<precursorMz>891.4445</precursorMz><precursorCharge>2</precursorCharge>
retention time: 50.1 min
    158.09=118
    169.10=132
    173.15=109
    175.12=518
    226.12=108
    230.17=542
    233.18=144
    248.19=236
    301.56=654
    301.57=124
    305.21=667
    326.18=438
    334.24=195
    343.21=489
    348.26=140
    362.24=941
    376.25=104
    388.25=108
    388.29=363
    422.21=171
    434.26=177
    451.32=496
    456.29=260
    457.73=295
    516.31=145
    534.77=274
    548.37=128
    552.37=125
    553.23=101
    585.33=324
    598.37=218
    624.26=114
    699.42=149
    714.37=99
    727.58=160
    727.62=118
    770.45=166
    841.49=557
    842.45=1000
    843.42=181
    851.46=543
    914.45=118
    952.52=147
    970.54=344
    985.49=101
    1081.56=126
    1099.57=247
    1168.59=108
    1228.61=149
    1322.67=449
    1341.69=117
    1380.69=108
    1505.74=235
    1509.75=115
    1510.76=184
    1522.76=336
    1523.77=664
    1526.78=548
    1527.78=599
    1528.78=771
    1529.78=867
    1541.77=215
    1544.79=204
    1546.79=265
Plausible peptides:
1. (+304.21)-GPGS(+79.97)EEAATAALPAR - 0.99
Matched intensity: 45% | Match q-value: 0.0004 | Taxon: Mus musculus | Observed mass: 1780.874 Da | Residues whose order the peaks leave open: P2-G3, P13-A14
Peak annotations:
158.09 y1-NH3
169.10 int PA
175.12 y1
305.21 whole tag
326.18 y3-NH3
334.24 a1
343.21 y3
362.24 b1
456.29 y4
516.31 b3
585.33 b4-H3PO4
598.37 y6
699.42 y7
714.37 b5-H3PO4
770.45 y8
841.49 y9
842.45 precursor-H3PO4 2+
843.42 b6-H3PO4
914.45 b7-H3PO4
952.52 y10-H2O
970.54 y10
985.49 b8-H3PO4
1081.56 y11-H2O
1099.57 y11
1168.59 y12-H3PO4
1228.61 b11-H3PO4
1322.67 y14-H3PO4
1341.69 b12-H3PO4

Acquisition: Organism(s): Mus musculus. Conditions of this sample: material: brain. The digestion used trypsin. Fragmentation was carried out by HCD, with Q Exactive HF as the instrument.